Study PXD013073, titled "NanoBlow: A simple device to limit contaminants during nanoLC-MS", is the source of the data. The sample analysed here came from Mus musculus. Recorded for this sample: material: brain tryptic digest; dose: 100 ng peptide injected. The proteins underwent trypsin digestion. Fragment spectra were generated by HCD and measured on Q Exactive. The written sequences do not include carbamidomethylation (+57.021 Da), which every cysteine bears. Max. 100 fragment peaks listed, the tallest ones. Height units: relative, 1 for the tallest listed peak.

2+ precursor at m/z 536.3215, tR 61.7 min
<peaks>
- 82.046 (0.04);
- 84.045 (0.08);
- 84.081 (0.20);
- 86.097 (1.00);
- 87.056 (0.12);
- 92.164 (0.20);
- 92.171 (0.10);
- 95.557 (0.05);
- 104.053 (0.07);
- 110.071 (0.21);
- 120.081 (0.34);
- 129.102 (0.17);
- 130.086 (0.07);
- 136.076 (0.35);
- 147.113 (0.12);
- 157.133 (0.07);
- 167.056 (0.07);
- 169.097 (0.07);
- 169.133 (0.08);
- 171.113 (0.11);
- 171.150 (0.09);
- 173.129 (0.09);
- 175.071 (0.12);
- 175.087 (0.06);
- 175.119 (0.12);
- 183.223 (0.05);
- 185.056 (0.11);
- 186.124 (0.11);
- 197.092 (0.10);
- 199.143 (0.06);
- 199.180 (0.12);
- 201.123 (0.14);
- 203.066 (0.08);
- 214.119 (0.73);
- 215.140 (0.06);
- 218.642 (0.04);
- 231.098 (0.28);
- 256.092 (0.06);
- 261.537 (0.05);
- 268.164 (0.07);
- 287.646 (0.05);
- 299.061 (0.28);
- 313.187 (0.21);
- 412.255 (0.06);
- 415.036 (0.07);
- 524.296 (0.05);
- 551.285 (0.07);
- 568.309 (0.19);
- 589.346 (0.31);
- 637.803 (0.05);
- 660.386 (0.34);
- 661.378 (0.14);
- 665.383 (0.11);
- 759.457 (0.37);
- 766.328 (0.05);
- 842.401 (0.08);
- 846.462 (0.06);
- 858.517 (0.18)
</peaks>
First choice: VNVVAPGFIR (firm)
Chemical formula: C50H82N14O12
Monoisotopic mass: 1070.6237 Da
Share of listed intensity explained: 50%
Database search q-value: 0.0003
From protein: 3-oxoacyl-[acyl-carrier-protein] reductase (Cbr4, Q91VT4)
Measured neutral mass: 1070.628 Da
Stretches of unproven order: V1-N2, P6-I9
Peaks accounted for: 175.119 is y1, 589.346 is y5, 660.386 is y6, 759.457 is y7, 858.517 is y8, 214.119 is b2, 313.187 is b3, 412.255 is b4, 197.092 is b2-NH3, 186.124 is a2, 169.097 is internal AP, 171.113 is internal VA, 171.150 is internal VV-CO, 199.143 is internal VV, 268.164 is internal VAP, 86.097 is L/I immonium, 87.056 is N immonium, 120.081 is F immonium